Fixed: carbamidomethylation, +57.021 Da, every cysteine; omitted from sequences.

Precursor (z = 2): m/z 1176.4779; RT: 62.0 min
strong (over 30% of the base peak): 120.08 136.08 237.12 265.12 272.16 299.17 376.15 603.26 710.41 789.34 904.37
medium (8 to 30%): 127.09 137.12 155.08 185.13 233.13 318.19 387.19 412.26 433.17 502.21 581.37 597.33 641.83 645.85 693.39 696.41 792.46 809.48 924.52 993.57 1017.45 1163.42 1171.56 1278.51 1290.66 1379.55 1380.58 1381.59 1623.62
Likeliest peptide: TYFGPYDETTCIDWTDDSR[+10.0083] - 90%
Mods: a heavy SILAC label on R19; Theoretical neutral mass: 2350.9564 Da; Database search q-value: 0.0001
Peak assignments: 237.12 [a(2)], 272.16 [y(2)], 789.34 [y(6)], 265.12 [b(2)], 904.37 [y(7)], 376.15 [internal-PYD], 120.08 [Imm-F], 603.26 [y(5)], 136.08 [Imm-Y], 155.08 [internal-GP], 387.19 [y(3)], 1379.55 [y(11)], 127.09 [internal-GP-CO], 1278.51 [y(10)], 185.13 [y(1)], 1017.45 [y(8)], 502.21 [y(4)], 433.17 [internal-GPYD], 1623.62 [y(13)]

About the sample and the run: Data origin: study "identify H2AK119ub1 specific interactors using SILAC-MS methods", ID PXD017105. Sample origin: Homo sapiens. Sample details: strain: HEK293T; material: nuclear extract pull-down; extract: mononucleosome pull-down, in-gel digest; bait: H2AK119ub1 mononucleosome and unmodified H2A mononucleosome mixed. For digestion, trypsin was used. Instrument: Q Exactive (fragmentation by HCD).